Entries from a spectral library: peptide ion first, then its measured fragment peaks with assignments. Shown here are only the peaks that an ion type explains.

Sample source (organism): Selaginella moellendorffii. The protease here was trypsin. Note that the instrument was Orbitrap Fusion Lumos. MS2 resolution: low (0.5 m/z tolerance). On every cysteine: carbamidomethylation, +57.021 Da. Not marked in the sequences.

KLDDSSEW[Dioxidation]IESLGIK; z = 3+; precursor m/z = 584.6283
380.35[15] <y7++>|430.38[12] <y4>|488.34[16] <b8-H2O++>|489.47[22] <y8++>|497.47[65] <b8++>|517.45[38] <y5>|518.52[13] <y5 isotope>|553.99[97] <y9++ or b9++>|618.35[28] <b10++>|628.41[12] <b6-H2O>
646.57[100] <y6>|647.58[41] <y6 isotope>|718.58[17] <b12++>|747.22[40] <b13++>|759.65[26] <y7>|775.54[15] <b7>|794.75[24] <b14-H2O++>|977.70[13] <y8>|993.68[51] <b8>|994.69[25] <b8 isotope>
Conf.: 85%

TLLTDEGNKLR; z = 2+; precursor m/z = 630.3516
416.48[12] <y3>|467.11[9] <y8++>|523.59[85] <y9++>|526.48[12] <b5-H2O>|587.38[15] <y5>|621.61[100] <precursor-H2O++>|716.49[24] <y6>|717.53[10] <y6 isotope>|831.66[8] <y7>|844.75[14] <b8>
914.71[7] <y8-H2O>|932.64[48] <y8>|933.77[13] <y8 isotope>|1045.93[15] <y9>
Conf.: 99%